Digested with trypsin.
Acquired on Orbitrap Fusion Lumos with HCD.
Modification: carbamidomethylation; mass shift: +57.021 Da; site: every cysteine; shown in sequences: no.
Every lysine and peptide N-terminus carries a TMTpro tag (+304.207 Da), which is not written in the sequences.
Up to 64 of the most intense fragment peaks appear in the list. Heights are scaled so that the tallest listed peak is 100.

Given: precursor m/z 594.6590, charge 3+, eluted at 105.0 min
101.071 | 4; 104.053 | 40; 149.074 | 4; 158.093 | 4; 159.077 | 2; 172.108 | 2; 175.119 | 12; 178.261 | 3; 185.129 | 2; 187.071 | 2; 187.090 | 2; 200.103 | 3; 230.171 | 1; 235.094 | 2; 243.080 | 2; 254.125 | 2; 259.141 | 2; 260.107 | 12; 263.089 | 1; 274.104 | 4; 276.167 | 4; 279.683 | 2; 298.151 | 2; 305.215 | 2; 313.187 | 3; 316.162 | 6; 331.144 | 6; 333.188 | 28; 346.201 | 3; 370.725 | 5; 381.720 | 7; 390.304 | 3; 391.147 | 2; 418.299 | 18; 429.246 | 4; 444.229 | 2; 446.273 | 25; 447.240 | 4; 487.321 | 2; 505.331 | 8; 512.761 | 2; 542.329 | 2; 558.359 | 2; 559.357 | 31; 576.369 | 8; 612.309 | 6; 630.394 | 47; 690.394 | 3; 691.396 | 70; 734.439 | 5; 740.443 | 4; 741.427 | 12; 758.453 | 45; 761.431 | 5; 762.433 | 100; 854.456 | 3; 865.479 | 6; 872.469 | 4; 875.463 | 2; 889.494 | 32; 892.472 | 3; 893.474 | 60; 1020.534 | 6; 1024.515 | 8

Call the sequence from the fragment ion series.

For precursor m/z 594.6590 and charge 3+: neutral mass 1780.955 Da.

y ladder from the C-terminus, baseline water + proton = 19.018:
y1 175.119: +156.101 = R
y2 276.167: +101.048 = T
y3 333.188: +57.021 = G
y4 446.273: +113.085 = L/I
y5 559.357: +113.084 = L/I
y6 630.394: +71.037 = A
y7 758.453: +128.059 = Q
y8 889.494: +131.041 = M
y9 1020.534: +131.040 = M
Difference between MH+ and the last y ion: 761.43 = an unassigned stretch

Take a proton (1.007) as the start and read the b series from the N-terminus:
b1 418.299: +417.292 = L/I with the terminal +304.21
b2 505.331: +87.032 = S
b3 576.369: +71.038 = A
b4 691.396: +115.027 = D
b5 762.433: +71.037 = A
b6 893.474: +131.041 = M
b7 1024.515: +131.041 = M

Assigned peptide ISADAMMQALLGTR, theoretical mass 1780.950 Da. The ladders do not distinguish L from I.

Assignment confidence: very high, 99%
Peaks accounted for:
- Imm-Q, 101.071
- Imm-M, 104.053
- y1-NH3, 158.093
- internal SA, 159.077
- internal QA-CO, 172.108
- y1, 175.119
- internal AL, 185.129
- internal AD, 187.071
- internal QA, 200.103
- internal MM-CO, 235.094
- y2-NH3, 259.141
- internal MQ, 260.107
- internal MM, 263.089
- internal SAD, 274.104
- y2, 276.167
- intact tag, 305.215
- internal QAL, 313.187
- y3-NH3, 316.162
- internal MQA, 331.144
- y3, 333.188
- y7-H2O++, 370.725
- a1, 390.304
- internal MMQ, 391.147
- b1, 418.299
- y4-NH3, 429.246
- internal MQAL, 444.229
- y4, 446.273
- b2-H2O, 487.321
- b2, 505.331
- y5-NH3, 542.329
- b3-H2O, 558.359
- y5, 559.357
- b3, 576.369
- y6, 630.394
- b4, 691.396
- a5, 734.439
- y7-H2O, 740.443
- y7-NH3, 741.427
- y7, 758.453
- b5, 762.433
- a6, 865.479
- y8-NH3, 872.469
- b6-H2O, 875.463
- y8, 889.494
- b6, 893.474
- y9, 1020.534
- b7, 1024.515